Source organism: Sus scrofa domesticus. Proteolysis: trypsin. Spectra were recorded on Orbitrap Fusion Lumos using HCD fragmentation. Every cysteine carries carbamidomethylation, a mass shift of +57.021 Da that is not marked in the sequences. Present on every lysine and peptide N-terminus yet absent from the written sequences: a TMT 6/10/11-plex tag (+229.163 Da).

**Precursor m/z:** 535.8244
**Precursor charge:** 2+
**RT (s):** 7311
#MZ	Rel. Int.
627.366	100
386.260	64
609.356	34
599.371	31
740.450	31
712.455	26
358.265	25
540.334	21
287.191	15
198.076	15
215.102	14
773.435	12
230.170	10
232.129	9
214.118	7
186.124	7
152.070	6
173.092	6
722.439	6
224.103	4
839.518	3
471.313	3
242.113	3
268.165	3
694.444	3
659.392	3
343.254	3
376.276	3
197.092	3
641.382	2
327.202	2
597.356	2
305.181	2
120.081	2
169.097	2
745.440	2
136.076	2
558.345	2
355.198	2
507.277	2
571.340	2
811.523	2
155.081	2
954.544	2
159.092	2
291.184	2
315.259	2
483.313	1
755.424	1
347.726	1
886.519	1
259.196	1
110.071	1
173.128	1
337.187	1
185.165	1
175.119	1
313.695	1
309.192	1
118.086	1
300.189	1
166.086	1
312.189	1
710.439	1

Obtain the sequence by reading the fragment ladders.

The precursor appears at m/z 535.8244 with charge 2+; its neutral mass is 1069.634 Da.

b series, N-terminal end first, starting from the mass of a proton (1.007):
b1 287.191: +286.184 = G with the terminal +229.16
b2 386.260: +99.069 = V
b3 483.313: +97.053 = P
b4 540.334: +57.021 = G
b5 627.366: +87.032 = S
b6 740.450: +113.084 = L/I
b7 839.518: +99.068 = V
Between the last b ion and the whole peptide (MH+ - H2O): 213.11 = a gap that may be G + R, or N + V (this step gives no order)

Sequence with mass gaps: GVPGSLV[213.11 Da]. Each L may be isoleucine.

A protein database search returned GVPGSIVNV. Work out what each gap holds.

213.11 = NV (calculated 213.111)
Whole peptide: calculated 1069.633 Da, measured 1069.634.

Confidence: very high
Peaks accounted for: 118.086 [y1]; 155.081 [int(PG)]; 214.118 [y2-18]; 215.102 [y2-17]; 224.103 [int(PGS-18)]; 230.170 [whole tag]; 232.129 [y2]; 242.113 [int(PGS)]; 259.196 [a1]; 287.191 [b1]; 300.189 [int(SIV)]; 327.202 [int(IVN)]; 355.198 [int(PGSI)]; 358.265 [a2]; 386.260 [b2]; 483.313 [b3]; 540.334 [b4]; 599.371 [a5]; 609.356 [b5-18]; 627.366 [b5]; 712.455 [a6]; 722.439 [b6-18]; 740.450 [b6]; 811.523 [a7]; 839.518 [b7]